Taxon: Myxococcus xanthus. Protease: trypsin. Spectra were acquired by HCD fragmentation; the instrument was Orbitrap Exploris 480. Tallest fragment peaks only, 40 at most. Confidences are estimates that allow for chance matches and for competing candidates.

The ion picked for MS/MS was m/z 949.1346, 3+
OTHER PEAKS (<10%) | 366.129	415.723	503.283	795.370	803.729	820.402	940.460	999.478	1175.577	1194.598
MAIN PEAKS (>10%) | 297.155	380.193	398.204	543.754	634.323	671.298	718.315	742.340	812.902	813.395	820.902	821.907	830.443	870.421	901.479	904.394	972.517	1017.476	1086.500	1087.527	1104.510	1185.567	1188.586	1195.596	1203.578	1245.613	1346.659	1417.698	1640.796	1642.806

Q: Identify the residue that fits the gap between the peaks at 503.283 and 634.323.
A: The interval measures 131.040 and matches methionine (M), residue mass 131.040.

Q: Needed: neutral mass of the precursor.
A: The m/z less the proton mass (1.00728), all multiplied by 3, is 2844.382 Da.

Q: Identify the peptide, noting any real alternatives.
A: TASTHGYWLSVPQATGTDAAPVMDQLK
How sure: very high
Runners-up: none

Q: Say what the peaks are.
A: 297.155: int PQA, 398.204: int PQAT, 415.723: y7^2, 503.283: y4, 543.754: b10-H2O^2, 634.323: y5, 718.315: b7, 812.902: y16-H2O^2, 813.395: y16-NH3^2, 820.402: b16-H2O^2, 820.902: b16-H2O^2 iso1, 821.907: y16^2, 830.443: y7, 901.479: y8, 904.394: b8, 972.517: y9, 1017.476: b9, 1086.500: b10-H2O, 1104.510: b10, 1175.577: a11, 1185.567: b11-H2O, 1188.586: y11, 1203.578: b11, 1245.613: y12, 1346.659: y13, 1417.698: y14, 1642.806: y16